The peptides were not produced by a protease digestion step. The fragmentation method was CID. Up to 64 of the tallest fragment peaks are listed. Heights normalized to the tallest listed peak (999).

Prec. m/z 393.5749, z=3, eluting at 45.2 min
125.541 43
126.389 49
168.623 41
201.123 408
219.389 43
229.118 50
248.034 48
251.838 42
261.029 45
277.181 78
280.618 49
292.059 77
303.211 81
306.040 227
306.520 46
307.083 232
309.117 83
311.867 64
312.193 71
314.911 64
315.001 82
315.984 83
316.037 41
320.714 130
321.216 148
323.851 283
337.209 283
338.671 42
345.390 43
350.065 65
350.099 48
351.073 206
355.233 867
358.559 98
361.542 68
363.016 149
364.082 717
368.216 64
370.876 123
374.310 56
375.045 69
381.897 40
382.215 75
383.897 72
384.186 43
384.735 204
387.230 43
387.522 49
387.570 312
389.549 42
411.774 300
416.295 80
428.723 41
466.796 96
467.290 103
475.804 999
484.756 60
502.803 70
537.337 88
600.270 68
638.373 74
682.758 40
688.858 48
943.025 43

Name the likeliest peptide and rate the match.
DLQLRHIKR
Conf.: 0.99

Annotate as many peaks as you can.
475.80 -> y7++; 355.23 -> y5++; 201.12 -> a2; 387.57 -> parent-H2O+++; 411.77 -> y6++; 467.29 -> y7-NH3++; 303.21 -> y2; 416.30 -> y3; 277.18 -> y4++; 382.22 -> b6++; 502.80 -> b8++; 229.12 -> b2

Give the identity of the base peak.
The m/z 475.804 peak is y7++, meaning the last 7 residues (QLRHIKR), charge 2+.

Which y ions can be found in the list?
y2, y3, y4, y5, y6 and y7.

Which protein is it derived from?
BEN domain-containing protein 5 (BEND5, Q7L4P6), residues 113 to 121.